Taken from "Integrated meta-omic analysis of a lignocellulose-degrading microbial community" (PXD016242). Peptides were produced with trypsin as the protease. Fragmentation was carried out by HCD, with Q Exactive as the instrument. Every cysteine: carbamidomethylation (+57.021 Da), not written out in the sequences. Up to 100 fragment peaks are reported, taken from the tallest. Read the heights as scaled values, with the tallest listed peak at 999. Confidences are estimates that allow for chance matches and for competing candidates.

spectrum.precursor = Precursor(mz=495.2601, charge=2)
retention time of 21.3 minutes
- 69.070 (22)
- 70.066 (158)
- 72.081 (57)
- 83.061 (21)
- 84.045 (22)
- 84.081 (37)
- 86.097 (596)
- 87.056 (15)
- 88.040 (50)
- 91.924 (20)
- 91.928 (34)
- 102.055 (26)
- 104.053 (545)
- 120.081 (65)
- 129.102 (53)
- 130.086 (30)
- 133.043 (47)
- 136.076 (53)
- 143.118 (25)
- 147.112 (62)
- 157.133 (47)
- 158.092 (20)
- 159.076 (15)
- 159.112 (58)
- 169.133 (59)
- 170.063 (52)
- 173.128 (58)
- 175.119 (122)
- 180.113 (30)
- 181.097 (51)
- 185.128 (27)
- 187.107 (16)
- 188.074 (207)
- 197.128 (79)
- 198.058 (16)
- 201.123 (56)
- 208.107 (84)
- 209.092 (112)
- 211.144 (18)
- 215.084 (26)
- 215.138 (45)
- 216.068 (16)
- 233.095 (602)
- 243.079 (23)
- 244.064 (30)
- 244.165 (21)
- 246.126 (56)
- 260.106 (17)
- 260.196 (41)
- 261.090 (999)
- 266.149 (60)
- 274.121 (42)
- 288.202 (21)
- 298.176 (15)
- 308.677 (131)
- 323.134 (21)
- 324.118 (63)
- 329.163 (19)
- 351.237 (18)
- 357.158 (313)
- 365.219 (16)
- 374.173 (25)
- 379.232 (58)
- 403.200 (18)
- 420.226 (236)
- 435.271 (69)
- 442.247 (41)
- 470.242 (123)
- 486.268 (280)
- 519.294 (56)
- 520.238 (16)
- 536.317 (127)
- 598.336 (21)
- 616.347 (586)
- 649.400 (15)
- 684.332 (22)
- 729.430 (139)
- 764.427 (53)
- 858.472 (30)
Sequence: MEIPVCIK
Match confidence: 99%
Modifications: only the fixed ones; Calculated mass: 988.5086 Da; Matched intensity: 69%; Cleavages seen: 7 of 7; Protein match: Aspartokinase (Cthe_1375, A3DF78); Residues: 268-275; Protein's organism: Acetivibrio thermocellus; Precursor neutral mass: 988.506 Da; Order taken from the database: none
Marked peaks:
70.066 P immonium
72.081 V immonium
84.045 E-H2O immonium
84.081 K-NH3 immonium
86.097 L/I immonium
102.055 E immonium
104.053 M immonium
129.102 y1-H2O
130.086 y1-NH3
133.043 C(cam) immonium
147.112 y1
169.133 int. PV-CO
197.128 int. PV
211.144 int. IP
233.095 a2
243.079 b2-H2O
246.126 int. CI-CO
260.106 int. VC
260.196 y2
261.090 b2
274.121 int. CI
308.677 y5^2
357.158 int. PVC
365.219 y6^2
374.173 b3
403.200 y3-NH3
420.226 y3
470.242 int. IPVC
519.294 y4
616.347 y5
729.430 y6
858.472 y7